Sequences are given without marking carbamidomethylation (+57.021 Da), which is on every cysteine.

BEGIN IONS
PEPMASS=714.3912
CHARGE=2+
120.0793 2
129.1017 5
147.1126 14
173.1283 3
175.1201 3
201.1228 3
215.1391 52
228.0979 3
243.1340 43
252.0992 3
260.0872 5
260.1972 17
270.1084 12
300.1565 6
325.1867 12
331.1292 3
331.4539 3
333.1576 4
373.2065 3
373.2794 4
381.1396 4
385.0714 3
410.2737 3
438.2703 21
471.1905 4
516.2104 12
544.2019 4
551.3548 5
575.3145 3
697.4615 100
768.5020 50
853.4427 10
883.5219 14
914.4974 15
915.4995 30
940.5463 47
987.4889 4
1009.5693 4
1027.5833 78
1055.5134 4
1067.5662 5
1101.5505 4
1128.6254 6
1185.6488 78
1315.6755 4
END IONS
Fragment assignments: y1 147.11, y2 260.20, y3 373.28, y7 697.46, y8 768.50, y9 883.52, y10 940.55, y11 1027.58, y12 1128.63, y13 1185.65, b2 243.13, b3 300.16, b12 1055.51, y1-H2O 129.10, y11-H2O 1009.57, a2 215.14, internal-SGD 260.09, internal-PGGL 325.19, internal-PGGLI 438.27, internal-PGGLIL 551.35
Putative IDs:
* LEGTSGDAPGGLILK	0.99
PTMs: none
Chemical formula: C62H106N16O22
Matched intensity: 79%
Bonds covered: 10 of 14
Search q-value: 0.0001
Precursor neutral mass: 1426.768 Da

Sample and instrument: The study's record names Spodoptera frugiperda and Trichoplusia ni. Recorded for this sample: strain: High Five; material: cells; extract: tryptic peptides, high pH reversed-phase prefractionated; method: MaxQuant Andromeda peak list, HCD FTMS. Digested with trypsin. The peak lists were processed by MaxQuant, which moves fragments of known charge to their 1+ m/z.